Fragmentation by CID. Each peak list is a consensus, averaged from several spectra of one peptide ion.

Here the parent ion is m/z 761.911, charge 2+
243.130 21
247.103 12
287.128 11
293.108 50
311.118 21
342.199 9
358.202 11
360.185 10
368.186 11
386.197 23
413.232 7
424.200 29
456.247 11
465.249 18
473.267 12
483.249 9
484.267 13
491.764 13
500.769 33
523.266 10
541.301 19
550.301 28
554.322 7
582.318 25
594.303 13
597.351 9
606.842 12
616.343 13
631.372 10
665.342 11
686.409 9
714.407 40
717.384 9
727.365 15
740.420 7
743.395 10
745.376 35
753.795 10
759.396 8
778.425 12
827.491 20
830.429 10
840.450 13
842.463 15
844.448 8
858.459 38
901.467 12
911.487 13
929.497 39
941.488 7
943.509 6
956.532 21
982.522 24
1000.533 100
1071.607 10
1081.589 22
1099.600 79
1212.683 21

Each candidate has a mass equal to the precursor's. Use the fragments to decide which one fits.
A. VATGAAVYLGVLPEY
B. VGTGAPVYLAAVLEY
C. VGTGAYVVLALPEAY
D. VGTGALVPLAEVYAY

Answer: B
b and y ions matched in the spectrum: 2 for A, 16 for B, 1 for C and 1 for D.

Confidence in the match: 0.99
Ions assigned:
* 243.13 = int LE
* 287.13 = int GTGA
* 293.11 = y2-18
* 311.12 = y2
* 342.20 = int VLE
* 358.20 = a5
* 360.19 = int PVY
* 368.19 = b5-18
* 386.20 = b5
* 413.23 = int AVLE
* 424.20 = y3
* 473.27 = int PVYL
* 483.25 = b6
* 523.27 = y4
* 554.32 = a7
* 582.32 = b7
* 594.30 = y5
* 665.34 = y6
* 717.38 = a8
* 727.37 = b8-18
* 745.38 = b8
* 778.43 = y7
* 840.45 = b9-18
* 858.46 = b9
* 911.49 = b10-18
* 929.50 = b10
* 941.49 = y8
* 982.52 = b11-18
* 1000.53 = b11
* 1071.61 = a12
* 1081.59 = b12-18
* 1099.60 = b12
* 1212.68 = b13